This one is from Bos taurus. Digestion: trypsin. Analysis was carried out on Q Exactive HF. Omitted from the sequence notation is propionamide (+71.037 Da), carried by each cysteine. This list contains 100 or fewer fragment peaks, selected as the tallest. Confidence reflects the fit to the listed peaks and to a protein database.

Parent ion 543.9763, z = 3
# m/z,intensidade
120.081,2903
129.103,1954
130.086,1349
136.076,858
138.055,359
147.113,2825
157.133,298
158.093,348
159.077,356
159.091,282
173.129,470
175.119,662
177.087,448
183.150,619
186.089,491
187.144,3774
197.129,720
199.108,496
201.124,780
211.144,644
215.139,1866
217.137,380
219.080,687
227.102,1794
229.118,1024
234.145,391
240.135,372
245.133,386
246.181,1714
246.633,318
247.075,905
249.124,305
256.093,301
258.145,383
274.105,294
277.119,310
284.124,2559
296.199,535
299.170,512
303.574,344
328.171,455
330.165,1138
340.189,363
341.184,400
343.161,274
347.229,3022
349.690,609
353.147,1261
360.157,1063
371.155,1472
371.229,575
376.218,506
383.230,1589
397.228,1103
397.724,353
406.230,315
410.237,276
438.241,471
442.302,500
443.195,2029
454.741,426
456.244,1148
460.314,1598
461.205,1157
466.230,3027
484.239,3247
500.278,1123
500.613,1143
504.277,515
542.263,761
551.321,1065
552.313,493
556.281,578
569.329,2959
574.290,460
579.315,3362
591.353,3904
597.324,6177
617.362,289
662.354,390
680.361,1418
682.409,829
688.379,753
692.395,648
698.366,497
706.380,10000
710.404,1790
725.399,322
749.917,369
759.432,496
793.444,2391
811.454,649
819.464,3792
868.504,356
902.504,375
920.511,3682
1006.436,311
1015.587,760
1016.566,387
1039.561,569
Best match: IPEGSILTLDMLTVK
Conf.: almost certain
Modifications: none; Chemical formula: C73H128N16O23S; Monoisotopic mass: 1628.9059 Da; Precursor mass error: +0.7 ppm; Matched intensity: 74%; Cleavages seen: 13 of 14; Taxon: Bos taurus
Assignments: 129.103: y1-H2O, 130.086: y1-NH3, 147.113: y1, 173.129: internal SI-CO, 183.150: a2, 187.144: internal LT-CO, 197.129: internal LT-H2O, 199.108: internal PE-CO, 201.124: internal SI, 211.144: b2, 215.139: internal LT, 217.137: internal ML-CO, 219.080: internal DM-CO, 227.102: internal PE, 229.118: internal LD, 240.135: internal GSI-H2O, 245.133: internal ML, 246.181: y2, 247.075: internal DM, 256.093: internal EGS-H2O, 258.145: internal GSI, 274.105: internal EGS, 284.124: internal PEG, 330.165: internal TLD, 340.189: b3, 347.229: y3, 360.157: internal LDM, 371.155: internal PEGS, 371.229: internal GSIL, 410.237: y7++, 442.302: y4-H2O, 456.244: a5, 460.314: y4, 461.205: internal TLDM, 466.230: b5-H2O, 484.239: b5, 569.329: a6, 579.315: b6-H2O, 591.353: y5, 597.324: b6, 617.362: y11++, 682.409: a7, 692.395: b7-H2O, 706.380: y6, 710.404: b7, 749.917: y14-H2O++, 793.444: b8-H2O, 811.454: b8, 819.464: y7, 902.504: y8-H2O, 920.511: y8, 1015.587: y9-H2O, 1016.566: y9-NH3, 1039.561: b10